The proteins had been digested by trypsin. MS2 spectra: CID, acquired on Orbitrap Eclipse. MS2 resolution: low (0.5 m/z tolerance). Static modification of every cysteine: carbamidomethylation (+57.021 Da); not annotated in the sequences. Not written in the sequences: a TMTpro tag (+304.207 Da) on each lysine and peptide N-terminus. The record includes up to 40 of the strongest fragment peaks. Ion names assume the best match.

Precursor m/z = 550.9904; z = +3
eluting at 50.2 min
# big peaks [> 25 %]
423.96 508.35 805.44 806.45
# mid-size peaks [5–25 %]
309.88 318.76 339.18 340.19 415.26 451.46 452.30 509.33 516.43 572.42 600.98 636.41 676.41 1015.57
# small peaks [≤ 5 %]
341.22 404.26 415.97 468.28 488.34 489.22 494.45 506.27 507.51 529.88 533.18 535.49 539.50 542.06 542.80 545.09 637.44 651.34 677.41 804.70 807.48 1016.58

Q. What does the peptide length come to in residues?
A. Length: 9 residues.

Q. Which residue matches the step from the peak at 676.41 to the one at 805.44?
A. Subtraction gives 129.03, which matches the residue mass of glutamate (E) (129.04).

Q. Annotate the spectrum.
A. 451.46 (y1); 508.35 (y2); 636.41 (y3); 318.76 (y3^2); 423.96 (y5^2); 488.34 (y6^2); 676.41 (b3); 805.44 (b4); 1015.57 (b6); 572.42 (b7^2); 600.98 (b8^2); 452.30 (y1 13C); 509.33 (y2 13C); 637.44 (y3 13C); 677.41 (b3 13C); 806.45 (b4 13C); 1016.58 (b6 13C)

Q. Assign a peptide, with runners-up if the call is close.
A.
- EEIEPLQGK, probability 99%

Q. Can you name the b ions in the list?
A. b3, b4, b6, b7 and b8.